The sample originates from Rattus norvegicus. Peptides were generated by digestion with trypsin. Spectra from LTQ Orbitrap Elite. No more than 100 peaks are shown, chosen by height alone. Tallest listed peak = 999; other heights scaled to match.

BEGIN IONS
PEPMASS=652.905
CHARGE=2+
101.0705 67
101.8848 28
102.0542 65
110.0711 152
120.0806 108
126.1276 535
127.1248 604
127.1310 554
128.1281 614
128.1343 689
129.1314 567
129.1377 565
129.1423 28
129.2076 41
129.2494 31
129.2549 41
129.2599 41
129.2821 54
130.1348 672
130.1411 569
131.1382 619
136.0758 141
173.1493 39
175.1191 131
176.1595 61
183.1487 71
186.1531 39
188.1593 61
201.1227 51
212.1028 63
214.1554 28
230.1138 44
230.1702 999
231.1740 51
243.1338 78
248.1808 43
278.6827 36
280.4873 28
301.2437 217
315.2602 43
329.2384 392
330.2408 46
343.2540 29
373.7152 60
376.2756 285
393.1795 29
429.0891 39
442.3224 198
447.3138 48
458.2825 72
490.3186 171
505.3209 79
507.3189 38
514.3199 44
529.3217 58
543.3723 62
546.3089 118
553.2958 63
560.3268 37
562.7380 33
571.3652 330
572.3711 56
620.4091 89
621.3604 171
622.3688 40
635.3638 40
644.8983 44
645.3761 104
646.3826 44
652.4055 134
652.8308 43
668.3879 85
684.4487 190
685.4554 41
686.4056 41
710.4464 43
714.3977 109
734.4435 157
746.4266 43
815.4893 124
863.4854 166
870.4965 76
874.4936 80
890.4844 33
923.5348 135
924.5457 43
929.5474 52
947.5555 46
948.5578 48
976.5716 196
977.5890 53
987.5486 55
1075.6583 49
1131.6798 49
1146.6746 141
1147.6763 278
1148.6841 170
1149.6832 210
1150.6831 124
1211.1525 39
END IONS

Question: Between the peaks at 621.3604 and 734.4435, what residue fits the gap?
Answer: The spacing of 113.0831 matches leucine or isoleucine (L/I), whose residue mass is 113.0841.

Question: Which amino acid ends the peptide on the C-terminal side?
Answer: Lysine, i.e. K.

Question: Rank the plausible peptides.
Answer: [+229.1629]-VLELMNK[+229.1629] - 99%

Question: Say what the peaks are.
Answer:
tag ion: 230.17
reporter ion: 128.13
reporter ion: 130.13
reporter ion: 131.14
reporter ion: 128.13
reporter ion: 127.12
reporter ion: 130.14
reporter ion: 129.13
reporter ion: 129.14
reporter ion: 127.13
reporter ion: 126.13
b1+: 329.24
b3+: 571.37
y1+: 376.28
a1+: 301.24
b2+: 442.32
y6+: 976.57
b4+: 684.45
y2+: 490.32
y3+: 621.36
y5+: 863.49
y4+: 734.44
b5+: 815.49
imm E: 102.05
a3+: 543.37
b3+ iso1: 572.37
tag ion iso1: 231.17
b1+ iso1: 330.24
b4+ iso1: 685.46
y3+ iso1: 622.37
reporter ion: 129.14